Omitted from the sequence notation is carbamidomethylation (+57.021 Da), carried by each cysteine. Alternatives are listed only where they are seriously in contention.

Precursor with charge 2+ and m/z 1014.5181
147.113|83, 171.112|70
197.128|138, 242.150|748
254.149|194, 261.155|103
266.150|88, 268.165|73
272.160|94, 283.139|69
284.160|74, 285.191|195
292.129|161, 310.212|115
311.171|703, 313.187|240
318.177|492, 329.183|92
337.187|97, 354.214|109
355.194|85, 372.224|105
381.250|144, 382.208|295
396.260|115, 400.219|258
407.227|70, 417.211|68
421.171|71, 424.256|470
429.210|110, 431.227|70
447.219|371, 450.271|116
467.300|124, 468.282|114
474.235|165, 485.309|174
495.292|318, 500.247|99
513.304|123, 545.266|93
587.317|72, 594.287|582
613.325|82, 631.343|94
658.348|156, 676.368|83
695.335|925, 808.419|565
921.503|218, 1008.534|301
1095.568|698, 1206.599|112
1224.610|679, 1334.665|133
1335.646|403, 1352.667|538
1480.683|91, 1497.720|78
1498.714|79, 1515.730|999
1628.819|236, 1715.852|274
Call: AGLASLYQESSLLTFEGNK (99%)
Calculated monoisotopic mass: 2027.0211 Da
Precursor error: +0.3 ppm
Protein: Uncharacterized protein (CHLRE_07g316000v5, A8I6D1)
Position in protein: 24-42
Order not fixed by the main ion series: A1-L3
Peak annotations: y1 (147.113), y2 (261.155), y3 (318.177), y4 (447.219), y5 (594.287), y6 (695.335), y7 (808.419), y8 (921.503), y9 (1008.534), y10 (1095.568), y11 (1224.610), y12 (1352.667), y13 (1515.730), y14 (1628.819), y15 (1715.852), b3 (242.150), b4 (313.187), b5 (400.219), b6 (513.304), b7 (676.368), y4-H2O (429.210), y11-H2O (1206.599), y12-H2O (1334.665), y12-NH3 (1335.646), y13-H2O (1497.720), y13-NH3 (1498.714), b5-H2O (382.208), b6-H2O (495.292), b7-H2O (658.348), a4 (285.191), a5 (372.224), a6 (485.309), internal-GL (171.112), internal-LAS-H2O (254.149), internal-LAS (272.160), internal-YQ (292.129), internal-GLAS (329.183), internal-YQE (421.171)

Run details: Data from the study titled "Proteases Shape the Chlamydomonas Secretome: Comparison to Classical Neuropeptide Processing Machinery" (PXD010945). The sample was obtained from Chlamydomonas reinhardtii. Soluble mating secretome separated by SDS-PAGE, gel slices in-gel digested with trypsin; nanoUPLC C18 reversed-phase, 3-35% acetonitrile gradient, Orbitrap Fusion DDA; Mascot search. Recorded for this sample: material: soluble secretome of mating gametes; extract: SDS-PAGE gel slice, tryptic digest. Proteolysis: trypsin. Spectra were acquired on Orbitrap Fusion.